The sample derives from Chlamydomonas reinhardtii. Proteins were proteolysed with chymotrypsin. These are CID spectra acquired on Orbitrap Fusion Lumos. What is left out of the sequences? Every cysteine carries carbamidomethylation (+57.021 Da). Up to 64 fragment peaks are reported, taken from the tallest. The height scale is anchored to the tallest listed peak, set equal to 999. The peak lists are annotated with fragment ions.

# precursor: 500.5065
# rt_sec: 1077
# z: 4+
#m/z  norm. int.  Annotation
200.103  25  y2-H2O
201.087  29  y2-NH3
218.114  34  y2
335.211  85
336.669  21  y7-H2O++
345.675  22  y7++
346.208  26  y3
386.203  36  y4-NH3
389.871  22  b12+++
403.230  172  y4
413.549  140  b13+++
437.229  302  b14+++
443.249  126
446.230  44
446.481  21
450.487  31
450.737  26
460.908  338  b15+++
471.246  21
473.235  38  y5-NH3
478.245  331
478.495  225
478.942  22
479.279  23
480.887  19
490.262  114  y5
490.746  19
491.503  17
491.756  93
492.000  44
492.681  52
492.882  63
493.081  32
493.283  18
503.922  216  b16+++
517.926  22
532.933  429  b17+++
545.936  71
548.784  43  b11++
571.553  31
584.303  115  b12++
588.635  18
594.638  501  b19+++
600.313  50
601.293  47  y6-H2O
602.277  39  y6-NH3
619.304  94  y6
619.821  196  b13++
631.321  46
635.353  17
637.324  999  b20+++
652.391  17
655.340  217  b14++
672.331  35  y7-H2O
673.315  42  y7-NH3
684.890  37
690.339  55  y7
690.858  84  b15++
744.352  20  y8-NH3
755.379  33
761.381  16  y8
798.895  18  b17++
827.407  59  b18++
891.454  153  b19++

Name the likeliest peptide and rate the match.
{"RQRQDAAAAGAAAAAESGKQA": "99%"}

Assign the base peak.
Peak m/z 637.324 -> b20+++: the first 20 residues (RQRQDAAAAGAAAAAESGKQ), charge 3+.

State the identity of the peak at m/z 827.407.
m/z 827.407 = b18++; the first 18 residues (RQRQDAAAAGAAAAAESG), charge 2+.

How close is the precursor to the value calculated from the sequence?
Calculation gives m/z 500.5071, hence an error of -1.1 ppm.